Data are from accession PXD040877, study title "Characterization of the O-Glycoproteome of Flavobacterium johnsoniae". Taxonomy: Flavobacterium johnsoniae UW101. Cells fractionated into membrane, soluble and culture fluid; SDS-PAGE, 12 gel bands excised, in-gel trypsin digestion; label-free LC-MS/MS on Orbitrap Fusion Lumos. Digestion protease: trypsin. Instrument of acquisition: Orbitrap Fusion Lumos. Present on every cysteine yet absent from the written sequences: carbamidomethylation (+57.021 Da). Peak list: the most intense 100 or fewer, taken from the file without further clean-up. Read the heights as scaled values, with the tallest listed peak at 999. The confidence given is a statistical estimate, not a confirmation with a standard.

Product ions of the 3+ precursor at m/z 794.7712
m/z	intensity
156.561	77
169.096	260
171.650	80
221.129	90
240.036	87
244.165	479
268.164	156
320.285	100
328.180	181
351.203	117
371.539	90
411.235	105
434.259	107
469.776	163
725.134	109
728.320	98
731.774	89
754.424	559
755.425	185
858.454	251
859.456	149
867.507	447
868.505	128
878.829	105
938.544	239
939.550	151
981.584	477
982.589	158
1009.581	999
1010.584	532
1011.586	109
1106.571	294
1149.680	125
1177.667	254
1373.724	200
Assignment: [+26.0157]-RLDFPVLAAPAVTFGDITEVPK (less likely)
Neutral mass: 2381.292 Da
Matched peaks: 169.10 internal AP; 244.17 y2; 268.16 internal PAV; 328.18 b5^2+; 411.24 b3; 434.26 b7^2+; 469.78 b8^2+; 754.42 b6; 755.43 b6 isotope; 858.45 y8; 859.46 y8 isotope; 867.51 b7; 868.51 b7 isotope; 938.54 b8; 939.55 b8 isotope; 981.58 a9; 982.59 a9 isotope; 1009.58 b9; 1010.58 b9 isotope; 1011.59 b9 2nd isotope; 1106.57 y10; 1149.68 a11; 1177.67 b11; 1373.72 y13